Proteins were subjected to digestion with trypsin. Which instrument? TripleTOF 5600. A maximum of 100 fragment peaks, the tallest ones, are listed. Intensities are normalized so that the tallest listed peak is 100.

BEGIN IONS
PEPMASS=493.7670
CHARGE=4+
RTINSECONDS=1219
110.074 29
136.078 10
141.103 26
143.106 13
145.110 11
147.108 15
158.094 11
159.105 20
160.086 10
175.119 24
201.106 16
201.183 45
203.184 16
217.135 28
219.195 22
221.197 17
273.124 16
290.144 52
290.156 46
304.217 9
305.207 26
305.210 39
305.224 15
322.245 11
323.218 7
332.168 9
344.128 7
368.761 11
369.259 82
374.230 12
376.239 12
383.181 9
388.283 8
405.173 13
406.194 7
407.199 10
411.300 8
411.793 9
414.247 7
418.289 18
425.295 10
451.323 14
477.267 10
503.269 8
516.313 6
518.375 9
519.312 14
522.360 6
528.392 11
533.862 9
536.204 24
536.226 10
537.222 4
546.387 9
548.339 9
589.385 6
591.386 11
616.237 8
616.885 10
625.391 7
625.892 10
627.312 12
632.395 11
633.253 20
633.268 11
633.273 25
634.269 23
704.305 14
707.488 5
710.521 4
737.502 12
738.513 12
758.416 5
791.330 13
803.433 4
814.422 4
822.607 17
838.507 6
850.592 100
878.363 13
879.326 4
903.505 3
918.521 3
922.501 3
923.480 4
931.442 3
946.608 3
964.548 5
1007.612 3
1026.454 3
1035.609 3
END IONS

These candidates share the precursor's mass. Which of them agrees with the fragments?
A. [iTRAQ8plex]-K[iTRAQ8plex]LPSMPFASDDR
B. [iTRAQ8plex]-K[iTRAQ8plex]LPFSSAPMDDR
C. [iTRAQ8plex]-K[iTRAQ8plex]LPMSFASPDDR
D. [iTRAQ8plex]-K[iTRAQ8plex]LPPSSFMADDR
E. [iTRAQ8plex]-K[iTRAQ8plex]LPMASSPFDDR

B, sequence [iTRAQ8plex]-K[iTRAQ8plex]LPFSSAPMDDR. The b and y ions that match come to 6 for A, 12 for B, 6 for C, 6 for D and 6 for E.

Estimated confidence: very high, 99%
Fragment ions: 158.094 = y1-17, 175.119 = y1, 273.124 = y2-17, 290.144 = y2, 305.210 = tag ion, 344.128 = int PMD, 369.259 = b1^2+, 405.173 = y3, 536.204 = y4, 591.386 = b5^2+, 616.237 = y5-17, 625.892 = b6-18^2+, 633.268 = y5, 704.305 = y6, 737.502 = b1, 791.330 = y7, 822.607 = a2, 850.592 = b2, 878.363 = y8